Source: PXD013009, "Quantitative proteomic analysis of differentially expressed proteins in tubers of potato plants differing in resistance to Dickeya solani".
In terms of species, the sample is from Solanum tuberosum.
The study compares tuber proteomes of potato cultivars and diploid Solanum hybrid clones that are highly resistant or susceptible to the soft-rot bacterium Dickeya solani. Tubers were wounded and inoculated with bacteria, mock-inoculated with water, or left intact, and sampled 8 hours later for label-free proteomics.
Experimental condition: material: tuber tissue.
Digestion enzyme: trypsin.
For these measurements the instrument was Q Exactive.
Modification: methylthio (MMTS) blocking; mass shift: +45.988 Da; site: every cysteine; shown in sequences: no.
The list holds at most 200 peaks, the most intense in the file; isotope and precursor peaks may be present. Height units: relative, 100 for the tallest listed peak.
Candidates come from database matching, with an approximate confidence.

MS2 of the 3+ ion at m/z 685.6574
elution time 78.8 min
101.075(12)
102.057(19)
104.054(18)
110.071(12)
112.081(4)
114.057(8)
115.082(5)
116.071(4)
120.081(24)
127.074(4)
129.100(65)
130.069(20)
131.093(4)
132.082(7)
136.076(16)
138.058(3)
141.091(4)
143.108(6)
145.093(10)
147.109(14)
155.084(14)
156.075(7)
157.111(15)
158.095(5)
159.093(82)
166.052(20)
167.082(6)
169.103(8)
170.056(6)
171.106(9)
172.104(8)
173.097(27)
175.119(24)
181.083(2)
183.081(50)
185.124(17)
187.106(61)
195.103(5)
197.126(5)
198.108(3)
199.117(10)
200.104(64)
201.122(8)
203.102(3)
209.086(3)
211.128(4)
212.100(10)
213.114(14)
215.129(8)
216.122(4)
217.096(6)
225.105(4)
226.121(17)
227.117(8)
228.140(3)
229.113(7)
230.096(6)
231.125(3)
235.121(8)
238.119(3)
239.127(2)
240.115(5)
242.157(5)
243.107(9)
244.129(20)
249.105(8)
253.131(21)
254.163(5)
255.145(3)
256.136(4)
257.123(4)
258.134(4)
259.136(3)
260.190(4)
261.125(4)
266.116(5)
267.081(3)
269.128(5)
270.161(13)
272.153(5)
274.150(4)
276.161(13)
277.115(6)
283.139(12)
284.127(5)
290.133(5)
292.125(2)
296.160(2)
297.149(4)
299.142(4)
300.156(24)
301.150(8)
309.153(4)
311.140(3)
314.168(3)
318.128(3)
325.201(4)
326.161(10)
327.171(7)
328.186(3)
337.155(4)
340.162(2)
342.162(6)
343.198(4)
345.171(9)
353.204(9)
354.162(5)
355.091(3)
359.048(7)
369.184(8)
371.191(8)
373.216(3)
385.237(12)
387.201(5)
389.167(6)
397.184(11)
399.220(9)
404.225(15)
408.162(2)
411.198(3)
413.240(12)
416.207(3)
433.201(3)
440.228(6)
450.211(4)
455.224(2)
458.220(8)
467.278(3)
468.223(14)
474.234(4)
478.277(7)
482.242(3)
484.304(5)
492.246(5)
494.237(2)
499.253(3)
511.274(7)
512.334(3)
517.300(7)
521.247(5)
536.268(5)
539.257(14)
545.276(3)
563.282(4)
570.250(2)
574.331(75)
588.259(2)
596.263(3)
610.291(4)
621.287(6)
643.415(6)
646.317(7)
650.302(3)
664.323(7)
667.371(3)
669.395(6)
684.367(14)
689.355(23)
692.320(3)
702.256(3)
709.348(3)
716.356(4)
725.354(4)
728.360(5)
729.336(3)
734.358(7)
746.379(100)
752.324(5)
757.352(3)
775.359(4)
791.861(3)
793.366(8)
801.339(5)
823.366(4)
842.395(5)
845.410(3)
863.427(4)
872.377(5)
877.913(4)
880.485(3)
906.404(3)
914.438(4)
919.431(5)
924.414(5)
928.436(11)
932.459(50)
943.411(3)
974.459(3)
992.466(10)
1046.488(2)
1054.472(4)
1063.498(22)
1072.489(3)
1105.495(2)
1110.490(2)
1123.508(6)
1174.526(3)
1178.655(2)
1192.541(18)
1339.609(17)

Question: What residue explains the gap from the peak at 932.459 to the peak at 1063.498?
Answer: Taking the difference yields 131.039, in agreement with methionine (M), residue mass 131.040.

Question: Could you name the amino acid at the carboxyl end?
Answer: That is arginine (R).

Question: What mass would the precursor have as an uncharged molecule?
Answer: Neutral mass = 3 × (m/z − 1.00728) = 2053.950 Da.

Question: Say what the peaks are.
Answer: 175.119 y1+ +R, 404.225 y3+ +QT, 574.331 y5+ +GL, 689.355 y6+ +D, 746.379 y7+ +G, 932.459 y8+ +W, 1063.498 y9+ +M, 1192.541 y10+ +E, 1339.609 y11+ +F, 734.358 y12++ +K, 842.395 y14++ +TD, 877.913 y15++ +A, 928.436 y16++ +T, 200.104 b2+ +AQ, 301.150 b3+ +T, 588.259 b6+ +ATD, 716.356 b7+ +K, 863.427 b8+ +F, 992.466 b9+ +E, 1123.508 b10+ +M, 158.095 y1-NH3+, 387.201 y3-NH3+, 458.220 y8-NH3++, 1174.526 y10-H2O+, 725.354 y12-H2O++, 919.431 y16-H2O++, 283.139 b3-H2O+, 284.127 b3-NH3+, 455.224 b5-H2O+, 570.250 b6-H2O+, 845.410 b8-H2O+, 974.459 b9-H2O+, 1105.495 b10-H2O+, 343.198 internal LQT, 389.167 internal TATD, 408.162 internal FEM, 492.246 internal TDKF, 104.054 immonium M, 120.081 immonium F, 159.093 immonium W

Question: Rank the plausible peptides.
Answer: {"AQTATDKFEMWGDGLQTR": "very high, 99%"}